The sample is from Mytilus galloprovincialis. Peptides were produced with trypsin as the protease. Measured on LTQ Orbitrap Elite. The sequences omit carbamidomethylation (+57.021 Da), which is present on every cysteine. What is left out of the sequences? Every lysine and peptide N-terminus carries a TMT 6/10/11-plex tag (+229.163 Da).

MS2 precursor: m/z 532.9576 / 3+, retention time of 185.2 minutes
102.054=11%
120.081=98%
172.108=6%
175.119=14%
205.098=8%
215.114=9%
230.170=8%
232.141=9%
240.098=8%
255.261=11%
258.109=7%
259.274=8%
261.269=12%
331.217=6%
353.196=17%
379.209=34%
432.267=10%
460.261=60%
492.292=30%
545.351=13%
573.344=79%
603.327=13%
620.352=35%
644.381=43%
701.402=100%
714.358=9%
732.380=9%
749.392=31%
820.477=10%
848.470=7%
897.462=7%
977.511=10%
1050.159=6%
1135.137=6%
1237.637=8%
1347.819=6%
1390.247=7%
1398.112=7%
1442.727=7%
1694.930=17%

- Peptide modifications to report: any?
  No, none to report.

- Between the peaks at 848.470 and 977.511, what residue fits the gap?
  The peaks are 129.041 apart, matching glutamate (E) with residue mass 129.043.

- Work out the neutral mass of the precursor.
  Result 1595.851 Da; calc: (m/z − 1.00728) × 3.

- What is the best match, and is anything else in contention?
  TELAGFEQLFGR
Certainty: 99%
Not ruled out: nothing close

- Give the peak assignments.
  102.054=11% imm. E
120.081=98% imm. F
172.108=6% ?
175.119=14% y1+
205.098=8% internal GF
215.114=9% y2-NH3+
230.170=8% whole tag
232.141=9% y2+
240.098=8% internal EQ-H2O
255.261=11% ?
258.109=7% internal EQ
259.274=8% ?
261.269=12% ?
331.217=6% b1+
353.196=17% ?
379.209=34% y3+
432.267=10% a2+
460.261=60% b2+
492.292=30% y4+
545.351=13% a3+
573.344=79% b3+
603.327=13% y5-NH3+
620.352=35% y5+
644.381=43% b4+
701.402=100% b5+
714.358=9% ?
732.380=9% ?
749.392=31% y6+
820.477=10% a6+
848.470=7% b6+
897.462=7% ?
977.511=10% b7+
1050.159=6% ?
1135.137=6% ?
1237.637=8% ?
1347.819=6% ?
1390.247=7% ?
1398.112=7% ?
1442.727=7% ?
1694.930=17% ?